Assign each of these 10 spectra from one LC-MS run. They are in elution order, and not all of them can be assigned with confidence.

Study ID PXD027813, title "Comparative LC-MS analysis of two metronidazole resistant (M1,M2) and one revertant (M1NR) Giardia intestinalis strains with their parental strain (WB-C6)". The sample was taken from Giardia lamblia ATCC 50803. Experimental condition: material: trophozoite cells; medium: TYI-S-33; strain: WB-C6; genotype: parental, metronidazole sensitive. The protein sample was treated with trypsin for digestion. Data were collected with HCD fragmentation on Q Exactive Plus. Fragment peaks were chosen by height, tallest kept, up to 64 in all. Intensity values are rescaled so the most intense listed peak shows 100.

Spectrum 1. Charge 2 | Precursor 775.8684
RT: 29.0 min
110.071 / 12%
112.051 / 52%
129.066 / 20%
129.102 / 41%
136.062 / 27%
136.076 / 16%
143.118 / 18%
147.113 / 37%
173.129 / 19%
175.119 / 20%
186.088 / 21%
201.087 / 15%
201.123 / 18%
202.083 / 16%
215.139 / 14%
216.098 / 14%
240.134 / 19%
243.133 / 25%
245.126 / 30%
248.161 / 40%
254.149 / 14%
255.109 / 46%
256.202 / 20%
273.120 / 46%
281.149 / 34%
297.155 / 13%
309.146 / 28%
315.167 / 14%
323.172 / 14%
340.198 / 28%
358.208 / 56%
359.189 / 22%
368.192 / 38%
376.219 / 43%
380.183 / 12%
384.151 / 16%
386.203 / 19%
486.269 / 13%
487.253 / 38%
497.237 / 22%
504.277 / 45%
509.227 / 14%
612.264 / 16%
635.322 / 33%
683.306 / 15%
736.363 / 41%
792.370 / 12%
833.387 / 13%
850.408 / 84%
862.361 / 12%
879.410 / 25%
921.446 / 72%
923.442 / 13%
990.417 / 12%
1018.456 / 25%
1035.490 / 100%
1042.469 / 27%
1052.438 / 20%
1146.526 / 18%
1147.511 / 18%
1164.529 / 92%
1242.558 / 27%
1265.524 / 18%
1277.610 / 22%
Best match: AGGSLENANTMQQTK at M+1 (firm, 99%)
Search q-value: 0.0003
Peaks accounted for: y9 (1035.490), y10 (1164.529), y7 (850.408), y8 (921.446), y3-H2O (358.208), b4 (273.120), b4-H2O (255.109), y4 (504.277), y3 (376.219), y6 (736.363), y1-H2O (129.102), y2 (248.161), b5-H2O (368.192), y4-NH3 (487.253), y1 (147.113), y5 (635.322), a4 (245.126), LE internal (243.133), y9-NH3 (1018.456), b6-H2O (497.237), y11 (1277.610), y3-NH3 (359.189), b3 (186.088), b2 (129.066), SL-CO internal (173.129), b5 (386.203), y10-H2O (1146.526), SL internal (201.123), y10-NH3 (1147.511), b7-NH3 (612.264), GGS internal (202.083), b8-NH3 (683.306), LE-CO internal (215.139), NT internal (216.098), GGSL internal (315.167), y4-H2O (486.269), y7-NH3 (833.387)

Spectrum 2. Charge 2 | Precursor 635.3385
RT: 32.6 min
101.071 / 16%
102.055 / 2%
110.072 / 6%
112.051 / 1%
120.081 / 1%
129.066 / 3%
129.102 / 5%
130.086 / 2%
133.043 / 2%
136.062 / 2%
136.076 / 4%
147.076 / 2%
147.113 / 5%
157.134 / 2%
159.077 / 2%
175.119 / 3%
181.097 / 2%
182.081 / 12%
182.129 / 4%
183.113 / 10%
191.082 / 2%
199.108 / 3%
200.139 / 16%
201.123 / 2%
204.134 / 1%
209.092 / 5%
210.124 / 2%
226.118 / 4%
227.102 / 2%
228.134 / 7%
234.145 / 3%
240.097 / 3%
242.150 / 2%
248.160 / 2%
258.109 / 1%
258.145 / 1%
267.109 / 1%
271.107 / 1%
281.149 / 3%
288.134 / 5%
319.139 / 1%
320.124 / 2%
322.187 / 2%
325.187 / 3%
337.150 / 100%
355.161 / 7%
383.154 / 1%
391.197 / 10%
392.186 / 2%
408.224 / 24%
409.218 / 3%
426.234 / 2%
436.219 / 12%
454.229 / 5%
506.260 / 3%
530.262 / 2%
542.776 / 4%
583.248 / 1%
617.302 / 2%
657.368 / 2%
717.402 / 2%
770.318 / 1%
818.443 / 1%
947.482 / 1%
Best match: AIHETPC(+57.02)IISK at M+1 (good, 85%)
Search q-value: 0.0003
Peaks accounted for: imm. H (110.072), y1-H2O (129.102), y1 (147.113), y9++ (542.776), y2 (234.145), b3 (322.187), y1-NH3 (130.086), imm. E (102.055), a2 (157.134), imm. C(cam) (133.043), y6 (717.402), y8 (947.482), y7 (818.443)

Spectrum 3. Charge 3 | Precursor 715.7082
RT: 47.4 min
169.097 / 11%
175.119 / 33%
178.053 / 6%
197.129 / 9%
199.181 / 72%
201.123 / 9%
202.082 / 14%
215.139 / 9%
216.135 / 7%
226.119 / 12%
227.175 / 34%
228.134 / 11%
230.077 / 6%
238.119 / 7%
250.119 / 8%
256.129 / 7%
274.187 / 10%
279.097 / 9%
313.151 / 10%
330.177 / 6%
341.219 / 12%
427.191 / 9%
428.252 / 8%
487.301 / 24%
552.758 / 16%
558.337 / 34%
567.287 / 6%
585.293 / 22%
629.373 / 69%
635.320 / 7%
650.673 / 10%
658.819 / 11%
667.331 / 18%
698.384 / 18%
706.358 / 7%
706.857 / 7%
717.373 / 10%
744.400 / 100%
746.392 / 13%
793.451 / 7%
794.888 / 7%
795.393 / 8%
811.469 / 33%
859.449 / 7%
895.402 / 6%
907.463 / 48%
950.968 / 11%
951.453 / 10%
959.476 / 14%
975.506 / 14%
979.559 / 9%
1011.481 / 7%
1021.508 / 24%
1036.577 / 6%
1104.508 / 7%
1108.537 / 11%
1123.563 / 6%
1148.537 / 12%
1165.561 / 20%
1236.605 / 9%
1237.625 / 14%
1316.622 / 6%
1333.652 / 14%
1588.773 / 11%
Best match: ILNSKPSAPAGSNYDAANVVR at M+1 (firm, 99%)
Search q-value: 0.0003
Peaks accounted for: y7 (744.400), a2 (199.181), y6 (629.373), y8 (907.463), y5 (558.337), b2 (227.175), y1 (175.119), b8 (811.469), y4 (487.301), y9 (1021.508), y11 (1165.561), y13++ (667.331), y19++ (959.476), NS internal (202.082), y13 (1333.652), PAG internal (226.119), y11-NH3 (1148.537), b3 (341.219), y16 (1588.773), y13-NH3++ (658.819), y10 (1108.537), y19-NH3++ (950.968), AP internal (169.097), LN internal (228.134), y2 (274.187), PAGS internal (313.151), PAGSN internal (427.191), y12 (1236.605), YD internal (279.097), b10 (979.559), b4 (428.252), y16++ iso1 (795.393), SK internal (216.135), PSA internal (256.129), PSA-H2O internal (238.119), b8-H2O (793.451), y16++ (794.888), NSK internal (330.177), y13-NH3 (1316.622), b11 (1036.577)

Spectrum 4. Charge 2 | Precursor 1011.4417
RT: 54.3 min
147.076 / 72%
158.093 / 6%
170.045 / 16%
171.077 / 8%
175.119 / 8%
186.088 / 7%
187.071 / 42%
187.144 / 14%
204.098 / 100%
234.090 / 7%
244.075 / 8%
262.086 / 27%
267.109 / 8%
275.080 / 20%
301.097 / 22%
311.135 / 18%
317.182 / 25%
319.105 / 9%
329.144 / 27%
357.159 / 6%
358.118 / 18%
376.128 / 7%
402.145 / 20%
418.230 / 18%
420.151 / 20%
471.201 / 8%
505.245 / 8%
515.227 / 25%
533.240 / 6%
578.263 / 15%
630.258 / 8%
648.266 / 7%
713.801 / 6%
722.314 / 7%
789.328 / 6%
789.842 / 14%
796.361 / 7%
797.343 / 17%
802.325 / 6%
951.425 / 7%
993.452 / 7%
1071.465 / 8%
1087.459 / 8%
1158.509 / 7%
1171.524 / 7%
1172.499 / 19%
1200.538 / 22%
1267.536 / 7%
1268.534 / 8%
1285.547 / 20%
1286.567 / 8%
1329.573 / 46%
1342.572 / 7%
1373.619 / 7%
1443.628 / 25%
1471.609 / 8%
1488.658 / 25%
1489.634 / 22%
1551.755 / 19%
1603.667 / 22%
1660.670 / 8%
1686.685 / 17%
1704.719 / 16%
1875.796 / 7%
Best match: GTC(+57.02)TIDNTSHLENC(+57.02)TLGQ at M+1 (firm, 99%)
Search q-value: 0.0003
Peaks accounted for: y2 (204.098), y1 (147.076), b12 (1329.573), y2-NH3 (187.071), TC(+57.02) internal (262.086), y13 (1488.658), y3 (317.182), b5-H2O (515.227), b13 (1443.628), b3-H2O (301.097), b11 (1200.538), b14 (1603.667), NC(+57.02) internal (275.080), b4-H2O (402.145), b4 (420.151), NC(+57.02)T-H2O internal (358.118), y4 (418.230), b15-H2O (1686.685), b15 (1704.719), y5 (578.263), b3 (319.105), y13-NH3 (1471.609), b10 (1087.459), TC(+57.02)-H2O internal (244.075), a5 (505.245), b6-H2O (630.258), y12 (1373.619), b6 (648.266), NC(+57.02)T internal (376.128), y10 (1158.509), b13++ (722.314), TC(+57.02)-CO internal (234.090), y2-H2O (186.088), b13-NH3++ (713.801), b5 (533.240), b14++ (802.325)

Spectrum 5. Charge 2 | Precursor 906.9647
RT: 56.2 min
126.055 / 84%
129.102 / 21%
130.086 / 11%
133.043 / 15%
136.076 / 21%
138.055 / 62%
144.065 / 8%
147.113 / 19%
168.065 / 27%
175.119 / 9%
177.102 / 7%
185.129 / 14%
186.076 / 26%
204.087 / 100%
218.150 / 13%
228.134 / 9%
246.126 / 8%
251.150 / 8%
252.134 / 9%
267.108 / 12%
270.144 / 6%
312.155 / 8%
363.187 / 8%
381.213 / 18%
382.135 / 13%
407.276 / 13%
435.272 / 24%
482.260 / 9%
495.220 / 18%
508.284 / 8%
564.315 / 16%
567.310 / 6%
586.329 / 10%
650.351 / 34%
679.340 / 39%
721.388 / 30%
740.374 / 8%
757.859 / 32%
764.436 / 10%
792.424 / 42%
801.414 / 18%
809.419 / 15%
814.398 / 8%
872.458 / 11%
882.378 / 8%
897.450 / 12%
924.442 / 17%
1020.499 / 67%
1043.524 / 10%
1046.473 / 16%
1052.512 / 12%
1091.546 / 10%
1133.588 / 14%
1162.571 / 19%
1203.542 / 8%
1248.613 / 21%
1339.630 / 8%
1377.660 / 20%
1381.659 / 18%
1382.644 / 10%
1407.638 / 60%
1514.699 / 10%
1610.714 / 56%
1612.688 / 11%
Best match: ALIHEDLPSDAPATYAK at M+1 (firm, 99%)
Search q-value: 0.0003
Peaks accounted for: y10 (1020.499), b7 (792.424), b6 (679.340), y6 (650.351), y14++ (757.859), y7 (721.388), b4 (435.272), y1-H2O (129.102), y12 (1248.613), imm. Y (136.076), y13 (1377.660), y1 (147.113), b11 (1162.571), y3 (381.213), IHED internal (495.220), b5 (564.315), b2 (185.129), y11 (1133.588), y2 (218.150), a4 (407.276), HED internal (382.135), parent-H2O++ (897.450), y1-NH3 (130.086), y14 (1514.699), b10 (1091.546), PAT-H2O internal (252.134), y4 (482.260), y15++ (814.398), PAT internal (270.144)

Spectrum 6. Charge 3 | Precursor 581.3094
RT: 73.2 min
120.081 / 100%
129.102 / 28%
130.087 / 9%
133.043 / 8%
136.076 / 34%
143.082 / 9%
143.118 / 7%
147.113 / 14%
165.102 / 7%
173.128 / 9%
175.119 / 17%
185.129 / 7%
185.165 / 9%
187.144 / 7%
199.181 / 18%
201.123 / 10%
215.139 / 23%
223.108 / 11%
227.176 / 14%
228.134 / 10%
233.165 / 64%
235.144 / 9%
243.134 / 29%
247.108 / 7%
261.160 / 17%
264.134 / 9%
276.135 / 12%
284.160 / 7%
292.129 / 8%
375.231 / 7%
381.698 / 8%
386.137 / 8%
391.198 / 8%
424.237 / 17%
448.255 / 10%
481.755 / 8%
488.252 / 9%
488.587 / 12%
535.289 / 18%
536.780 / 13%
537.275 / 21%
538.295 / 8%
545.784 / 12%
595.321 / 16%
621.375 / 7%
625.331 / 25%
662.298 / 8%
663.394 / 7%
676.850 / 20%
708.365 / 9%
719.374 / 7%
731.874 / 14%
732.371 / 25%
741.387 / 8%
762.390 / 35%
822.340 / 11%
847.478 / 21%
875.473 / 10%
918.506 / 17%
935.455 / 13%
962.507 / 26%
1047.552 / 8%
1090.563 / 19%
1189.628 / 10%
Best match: LFQYVQSLHSYVTR at M+1 (firm, 99%)
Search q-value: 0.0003
Peaks accounted for: imm. F (120.081), a2 (233.165), y6 (762.390), imm. Y (136.076), y8 (962.507), y12-NH3++ (732.371), y5 (625.331), y9-NH3++ (537.275), y11++ (676.850), y9 (1090.563), y1 (175.119), b2 (261.160), y10++ (595.321), y12-H2O++ (731.874), y9-H2O++ (536.780), y9++ (545.784), FQ internal (276.135), y10 (1189.628), SL internal (201.123), y7 (875.473), VQ internal (228.134), SL-CO internal (173.128), QY-CO internal (264.134), QY internal (292.129), y4 (538.295), QYV internal (391.198), y6++ (381.698), y8++ (481.755), y3 (375.231)

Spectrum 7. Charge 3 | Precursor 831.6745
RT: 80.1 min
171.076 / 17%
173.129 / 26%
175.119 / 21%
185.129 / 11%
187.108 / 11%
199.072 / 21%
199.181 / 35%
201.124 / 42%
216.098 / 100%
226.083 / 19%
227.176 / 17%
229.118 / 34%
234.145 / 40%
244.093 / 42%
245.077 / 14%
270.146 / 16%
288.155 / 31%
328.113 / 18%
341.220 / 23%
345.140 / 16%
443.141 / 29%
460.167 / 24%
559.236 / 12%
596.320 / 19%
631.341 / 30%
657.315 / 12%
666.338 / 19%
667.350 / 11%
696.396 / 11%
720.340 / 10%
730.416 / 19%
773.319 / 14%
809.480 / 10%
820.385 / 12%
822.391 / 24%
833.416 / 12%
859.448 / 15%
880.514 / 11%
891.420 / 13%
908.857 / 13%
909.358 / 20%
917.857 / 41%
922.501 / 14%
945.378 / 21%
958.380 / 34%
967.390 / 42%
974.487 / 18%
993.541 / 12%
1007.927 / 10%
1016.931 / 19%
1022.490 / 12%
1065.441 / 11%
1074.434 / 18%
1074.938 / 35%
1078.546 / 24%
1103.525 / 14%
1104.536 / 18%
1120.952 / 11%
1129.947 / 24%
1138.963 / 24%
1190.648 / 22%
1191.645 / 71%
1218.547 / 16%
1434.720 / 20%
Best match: VEGGMQDNDGYTAMMYAAMNGHK at M+2 (tentative, 50%)
Peaks accounted for: a2 (201.124), y19++ (1074.938), b2 (229.118), y17++ (945.378), y8 (891.420), y6 (657.315)

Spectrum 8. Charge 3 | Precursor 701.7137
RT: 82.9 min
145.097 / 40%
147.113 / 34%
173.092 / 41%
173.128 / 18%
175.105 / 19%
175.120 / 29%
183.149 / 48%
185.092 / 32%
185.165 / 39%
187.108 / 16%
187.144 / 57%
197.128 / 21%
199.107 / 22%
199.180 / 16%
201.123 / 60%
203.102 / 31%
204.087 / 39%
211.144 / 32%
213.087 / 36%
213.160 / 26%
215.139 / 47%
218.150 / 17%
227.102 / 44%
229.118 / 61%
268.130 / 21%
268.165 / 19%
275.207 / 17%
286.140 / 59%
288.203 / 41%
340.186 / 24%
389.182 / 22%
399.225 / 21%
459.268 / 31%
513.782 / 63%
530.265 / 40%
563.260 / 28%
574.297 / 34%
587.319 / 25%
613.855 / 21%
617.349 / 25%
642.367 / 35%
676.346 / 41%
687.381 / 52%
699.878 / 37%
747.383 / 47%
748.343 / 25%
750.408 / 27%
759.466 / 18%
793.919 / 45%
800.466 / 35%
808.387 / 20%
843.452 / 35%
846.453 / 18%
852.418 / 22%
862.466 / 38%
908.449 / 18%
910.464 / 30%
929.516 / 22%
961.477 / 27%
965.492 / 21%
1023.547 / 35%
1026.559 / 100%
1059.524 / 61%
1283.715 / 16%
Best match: TTTIVSTN(+0.98)GPQELLEEIKK at M+1 (fair, 80%)
Peaks accounted for: b3-H2O (286.140), y14++ (793.919), y12++ (699.878), y15++ (843.452), y11++ (642.367), y1 (147.113), b2-H2O (185.092), b2 (203.102), y13++ (750.408), y10++ (613.855), b4-H2O (399.225), a2 (175.105), y6 (759.466), y2 (275.207), y11 (1283.715)

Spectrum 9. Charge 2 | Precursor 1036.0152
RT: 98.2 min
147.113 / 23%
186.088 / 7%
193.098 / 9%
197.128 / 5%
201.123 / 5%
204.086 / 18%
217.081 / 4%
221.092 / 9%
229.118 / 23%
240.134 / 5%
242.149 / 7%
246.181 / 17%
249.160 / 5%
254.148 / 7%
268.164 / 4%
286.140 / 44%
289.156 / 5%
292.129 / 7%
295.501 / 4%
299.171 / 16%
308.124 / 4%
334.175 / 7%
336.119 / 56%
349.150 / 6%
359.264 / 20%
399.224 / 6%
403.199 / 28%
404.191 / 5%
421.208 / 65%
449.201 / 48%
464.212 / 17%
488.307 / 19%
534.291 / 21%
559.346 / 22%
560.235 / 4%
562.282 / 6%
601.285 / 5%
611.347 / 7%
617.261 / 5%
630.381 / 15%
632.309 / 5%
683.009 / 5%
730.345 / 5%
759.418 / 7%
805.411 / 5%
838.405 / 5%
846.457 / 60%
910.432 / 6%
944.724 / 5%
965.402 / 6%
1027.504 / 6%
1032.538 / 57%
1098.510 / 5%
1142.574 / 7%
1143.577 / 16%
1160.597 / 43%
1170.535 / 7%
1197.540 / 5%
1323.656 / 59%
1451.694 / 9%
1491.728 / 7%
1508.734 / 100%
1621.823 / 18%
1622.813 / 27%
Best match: LDGYLGQYQWSEAAELVK at M+1 (firm, 99%)
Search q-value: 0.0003
Peaks accounted for: y13 (1508.734), a4 (421.208), y8 (846.457), y11 (1323.656), y9 (1032.538), DGY internal (336.119), b4 (449.201), b3 (286.140), y10 (1160.597), y14 iso1 (1622.813), b2 (229.118), y1 (147.113), y5 (559.346), a5 (534.291), y3 (359.264), y4 (488.307), y14 (1621.823), y2 (246.181), LGQ internal (299.171), y10-NH3 (1143.577), y6 (630.381), GY internal (221.092), GY-CO internal (193.098), y7 (759.418), QY internal (292.129), GYL internal (334.175), y10-H2O (1142.574), GQ internal (186.088), y13-NH3 (1491.728), GQY internal (349.150), b8 (910.432), b5 (562.282), a2 (201.123), b7-NH3 (730.345), SE internal (217.081)

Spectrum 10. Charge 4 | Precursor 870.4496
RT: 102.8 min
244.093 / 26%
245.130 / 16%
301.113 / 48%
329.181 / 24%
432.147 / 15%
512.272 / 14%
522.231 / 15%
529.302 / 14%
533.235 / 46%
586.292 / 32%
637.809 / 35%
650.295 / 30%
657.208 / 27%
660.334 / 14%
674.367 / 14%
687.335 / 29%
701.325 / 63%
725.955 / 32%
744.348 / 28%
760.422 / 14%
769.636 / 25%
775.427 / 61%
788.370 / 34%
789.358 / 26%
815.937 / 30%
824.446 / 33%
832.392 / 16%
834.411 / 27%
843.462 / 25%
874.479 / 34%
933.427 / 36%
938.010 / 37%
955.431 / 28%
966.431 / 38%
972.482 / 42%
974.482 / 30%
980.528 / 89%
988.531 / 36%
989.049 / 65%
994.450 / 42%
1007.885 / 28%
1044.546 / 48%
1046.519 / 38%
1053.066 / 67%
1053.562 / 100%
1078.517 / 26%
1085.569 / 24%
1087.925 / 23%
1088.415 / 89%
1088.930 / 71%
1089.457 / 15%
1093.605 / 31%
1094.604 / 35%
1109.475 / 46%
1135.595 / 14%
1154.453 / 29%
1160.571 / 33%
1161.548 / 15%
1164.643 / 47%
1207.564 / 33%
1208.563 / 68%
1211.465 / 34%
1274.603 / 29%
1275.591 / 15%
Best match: KSLAEMGDTLNNVETNLQNQIAIHNDAIAALR at M+1 (tentative, 50%) / KSLAEMGDTLNNVETNLQNQIAIHNDALAALR at M+1 (tentative, 50%)
Leucine and isoleucine cannot be told apart here.
Peaks accounted for under the best match: y19++ iso1 (1053.562), y9 (980.528), y19++ (1053.066), y19-NH3++ (1044.546), NDA internal (301.113), y11 (1164.643), b10 (1046.519), y17++ (938.010), b9 (933.427), y18++ (988.531), y10 iso1 (1094.604), b12++ (637.809), b11 (1160.571), y15++ (824.446), y10 (1093.605), y15-NH3++ (815.937), b13++ (687.335), b12 (1274.603), y8 (843.462), TLN internal (329.181), b8 (832.392), y14++ (760.422), b5 (529.302), b5-NH3 (512.272), b6 (660.334)